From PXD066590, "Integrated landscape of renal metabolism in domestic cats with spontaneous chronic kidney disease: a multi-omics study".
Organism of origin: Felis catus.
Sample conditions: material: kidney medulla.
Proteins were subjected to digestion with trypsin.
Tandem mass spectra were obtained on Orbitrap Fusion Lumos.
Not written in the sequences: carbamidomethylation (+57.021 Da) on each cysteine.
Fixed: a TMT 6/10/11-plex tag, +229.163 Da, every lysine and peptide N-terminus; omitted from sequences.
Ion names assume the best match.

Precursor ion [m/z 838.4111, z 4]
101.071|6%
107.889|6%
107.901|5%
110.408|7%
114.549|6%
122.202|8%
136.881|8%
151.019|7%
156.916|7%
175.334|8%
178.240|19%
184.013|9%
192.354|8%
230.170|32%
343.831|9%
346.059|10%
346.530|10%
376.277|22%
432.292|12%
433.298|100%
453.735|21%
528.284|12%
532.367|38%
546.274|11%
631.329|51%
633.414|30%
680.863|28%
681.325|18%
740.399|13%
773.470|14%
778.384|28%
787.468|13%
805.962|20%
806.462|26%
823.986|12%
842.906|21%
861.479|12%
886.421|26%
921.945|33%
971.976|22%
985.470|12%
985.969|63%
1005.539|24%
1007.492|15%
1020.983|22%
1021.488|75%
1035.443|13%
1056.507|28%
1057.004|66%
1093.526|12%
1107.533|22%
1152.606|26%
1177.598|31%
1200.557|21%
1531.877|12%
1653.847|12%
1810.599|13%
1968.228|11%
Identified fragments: immonium Q = 101.071; whole tag = 230.170; y1 = 376.277; y2 = 433.298; y3 = 532.367; y4 = 633.414; y6-H2O = 773.470; b8++ = 778.384; b9++ = 842.906; b10++ = 886.421; b11++ = 921.945; b12++ = 985.969; b13++ = 1021.488; b6 = 1035.443; b14++ = 1057.004; b15++ = 1107.533; b17++ = 1200.557
Best match: TWQDCDYKESAQAATGECSATVGK
Certainty: 0.99
Other candidates: n/a
Chemical formula: C133[13C]12H227N34[15N]3O49S2 | Precursor error: -0.3 ppm | Matched intensity: 50% | Bonds covered: 14 of 23 | Protein match: Cystatin kininogen-type domain-containing protein (KNG1, A0ABI7ZEX4) | Protein positions: 90-113 | Precursor neutral mass: 3349.615 Da